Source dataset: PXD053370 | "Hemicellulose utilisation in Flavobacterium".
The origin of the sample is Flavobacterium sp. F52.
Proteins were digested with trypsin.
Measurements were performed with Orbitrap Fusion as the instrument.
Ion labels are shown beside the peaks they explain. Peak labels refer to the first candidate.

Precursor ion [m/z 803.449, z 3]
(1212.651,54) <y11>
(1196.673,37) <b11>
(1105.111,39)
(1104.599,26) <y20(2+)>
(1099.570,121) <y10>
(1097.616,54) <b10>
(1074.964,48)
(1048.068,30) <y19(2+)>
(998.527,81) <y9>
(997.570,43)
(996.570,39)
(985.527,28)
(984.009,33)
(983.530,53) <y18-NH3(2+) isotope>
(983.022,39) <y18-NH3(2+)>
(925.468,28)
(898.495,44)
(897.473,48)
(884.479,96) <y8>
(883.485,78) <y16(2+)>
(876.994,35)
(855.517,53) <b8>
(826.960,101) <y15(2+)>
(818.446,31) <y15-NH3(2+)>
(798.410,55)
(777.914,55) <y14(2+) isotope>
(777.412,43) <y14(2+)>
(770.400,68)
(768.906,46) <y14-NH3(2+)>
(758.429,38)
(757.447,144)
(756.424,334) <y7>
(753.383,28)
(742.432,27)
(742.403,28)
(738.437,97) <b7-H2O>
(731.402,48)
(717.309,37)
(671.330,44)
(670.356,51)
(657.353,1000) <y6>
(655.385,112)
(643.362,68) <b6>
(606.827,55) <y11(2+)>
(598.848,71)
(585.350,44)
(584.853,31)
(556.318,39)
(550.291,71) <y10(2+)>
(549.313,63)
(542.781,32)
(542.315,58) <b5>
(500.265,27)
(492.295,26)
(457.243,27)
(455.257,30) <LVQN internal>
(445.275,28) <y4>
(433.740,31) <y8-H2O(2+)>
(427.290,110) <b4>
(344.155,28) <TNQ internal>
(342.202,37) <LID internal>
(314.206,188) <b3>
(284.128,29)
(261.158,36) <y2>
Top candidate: SILIDTLVQNVITNQVPDALNK
Certainty: near certain, 99%
Modifications: none | Cleavages seen: 16 of 21 | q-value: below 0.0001 | Neutral mass: 2407.325 Da